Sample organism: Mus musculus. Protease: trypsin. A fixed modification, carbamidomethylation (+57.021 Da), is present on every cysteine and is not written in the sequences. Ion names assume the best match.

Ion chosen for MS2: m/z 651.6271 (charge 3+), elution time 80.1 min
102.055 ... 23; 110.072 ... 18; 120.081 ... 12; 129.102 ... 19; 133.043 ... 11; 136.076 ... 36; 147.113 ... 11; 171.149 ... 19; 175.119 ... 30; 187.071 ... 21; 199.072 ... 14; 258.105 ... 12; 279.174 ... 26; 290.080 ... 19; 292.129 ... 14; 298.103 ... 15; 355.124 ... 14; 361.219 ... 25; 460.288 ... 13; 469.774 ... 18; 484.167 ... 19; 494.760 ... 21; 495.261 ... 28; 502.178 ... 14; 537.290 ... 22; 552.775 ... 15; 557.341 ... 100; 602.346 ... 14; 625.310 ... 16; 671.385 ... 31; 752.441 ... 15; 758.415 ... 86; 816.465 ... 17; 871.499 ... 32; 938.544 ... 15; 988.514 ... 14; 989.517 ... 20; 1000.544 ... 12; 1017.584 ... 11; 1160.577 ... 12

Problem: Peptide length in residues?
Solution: The peptide has 17 residues.

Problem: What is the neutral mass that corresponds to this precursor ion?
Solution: Neutral mass = 3 × (m/z − 1.00728) = 1951.859 Da.

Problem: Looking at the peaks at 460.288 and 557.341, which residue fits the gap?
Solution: The interval measures 97.053 and matches proline (P), residue mass 97.053.

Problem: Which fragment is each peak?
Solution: 175.119 is y(1) +R | 361.219 is y(3) +SV | 460.288 is y(4) +V | 557.341 is y(5) +P | 279.174 is y(5)++ | 671.385 is y(6) +N | 758.415 is y(7) +S | 871.499 is y(8) +I | 1000.544 is y(9) +E | 1160.577 is y(10) +C | 502.178 is b(5) | 298.103 is b(3)-H2O | 355.124 is b(4)-H2O | 484.167 is b(5)-H2O | 102.055 is a(1) | 187.071 is internal-DA | 290.080 is internal-CE | 292.129 is internal-YQ | 133.043 is imm. C(cam) | 136.076 is imm. Y

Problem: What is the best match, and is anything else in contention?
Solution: EDAGEYQCEISNPVSVR
Match confidence: confident, 99%

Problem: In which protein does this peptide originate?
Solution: Cell adhesion molecule CEACAM1 (Ceacam1, P31809), residues 387 to 403.